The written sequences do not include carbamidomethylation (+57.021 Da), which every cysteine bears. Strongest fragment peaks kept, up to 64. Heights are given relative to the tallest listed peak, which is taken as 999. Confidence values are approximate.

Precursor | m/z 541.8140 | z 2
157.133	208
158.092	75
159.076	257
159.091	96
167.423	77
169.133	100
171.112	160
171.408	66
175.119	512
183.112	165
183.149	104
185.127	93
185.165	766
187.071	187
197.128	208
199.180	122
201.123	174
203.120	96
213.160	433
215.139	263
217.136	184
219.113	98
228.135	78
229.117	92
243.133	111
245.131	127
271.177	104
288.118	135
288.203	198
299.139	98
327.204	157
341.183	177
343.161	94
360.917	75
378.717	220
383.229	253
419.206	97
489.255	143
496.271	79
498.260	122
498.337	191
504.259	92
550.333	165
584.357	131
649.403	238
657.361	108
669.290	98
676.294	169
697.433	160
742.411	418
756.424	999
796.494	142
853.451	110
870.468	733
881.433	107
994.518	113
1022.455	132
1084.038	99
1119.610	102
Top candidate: VINPEEILR - high
Mods: none; Formula: C48H83N13O15; Cleavages seen: 4 of 8; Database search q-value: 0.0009; From protein: Uncharacterized protein aq_1428 (aq_1428, O67421); Location: 196-204; Neutral mass: 1081.613 Da; Order not fixed by the main ion series: V1-I2, P4-I7
Explained peaks: 756.424 [y6], 185.165 [a2], 870.468 [y7], 175.119 [y1], 213.160 [b2], 378.717 [y6(2+)], 288.203 [y2], 327.204 [b3], 853.451 [y7-NH3], 271.177 [y2-NH3], 158.092 [y1-NH3]

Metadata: Source organism: Aquifex aeolicus. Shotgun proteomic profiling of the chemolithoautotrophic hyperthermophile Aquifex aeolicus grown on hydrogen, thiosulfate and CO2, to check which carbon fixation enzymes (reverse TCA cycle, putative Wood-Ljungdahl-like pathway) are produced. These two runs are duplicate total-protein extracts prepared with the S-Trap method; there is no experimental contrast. Conditions of this sample: strain: VF5; material: cells; medium: SME mineral medium with thiosulfate under H2/CO2; time: late exponential phase; extract: total protein extract (5% SDS), S-Trap digestion. Enzyme: trypsin. Acquired on Q Exactive with HCD.